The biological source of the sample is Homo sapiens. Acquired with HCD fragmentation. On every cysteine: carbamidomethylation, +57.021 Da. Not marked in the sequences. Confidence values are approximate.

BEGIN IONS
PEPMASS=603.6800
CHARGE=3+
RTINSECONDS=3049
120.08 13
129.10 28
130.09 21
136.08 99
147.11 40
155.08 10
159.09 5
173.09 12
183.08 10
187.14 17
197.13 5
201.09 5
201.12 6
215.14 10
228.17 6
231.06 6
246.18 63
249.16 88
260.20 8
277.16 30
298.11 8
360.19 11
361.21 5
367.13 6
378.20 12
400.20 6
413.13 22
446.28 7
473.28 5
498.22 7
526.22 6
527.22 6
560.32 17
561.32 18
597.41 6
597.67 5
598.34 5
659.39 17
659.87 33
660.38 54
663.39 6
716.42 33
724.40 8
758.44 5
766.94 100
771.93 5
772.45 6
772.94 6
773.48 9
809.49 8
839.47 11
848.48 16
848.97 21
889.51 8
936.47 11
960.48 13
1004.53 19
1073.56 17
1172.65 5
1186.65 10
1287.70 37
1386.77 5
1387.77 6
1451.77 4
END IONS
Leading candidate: LYTLILRPDLSYDVK (confidence 99%)
Modified residues: none | Formula: C85H137N19O24 | Intensity explained: 61% | Cleavages seen: 8 of 14 | Source protein: Calreticulin-3 (CALR3, Q96L12) | Residues: 171-185 | Precursor neutral mass: 1808.018 Da | Order taken from the database: I5-R7, P8-Y12
Ion assignments: 129.10: y1-H2O | 130.09: y1-NH3 | 136.08: imm Y | 147.11: y1 | 187.14: TL-CO internal | 197.13: TL-H2O internal | 201.12: LS internal | 215.14: TL internal | 228.17: y2-H2O | 246.18: y2 | 249.16: a2 | 277.16: b2 | 360.19: b3-H2O | 361.21: y3 | 378.20: b3 | 473.28: b4-H2O | 597.67: p-H2O^3+ | 659.87: y11^2+ | 716.42: y12^2+ | 766.94: y13^2+ | 839.47: y14-H2O^2+ | 848.48: y14^2+ | 848.97: y14^2+ 13C | 936.47: y8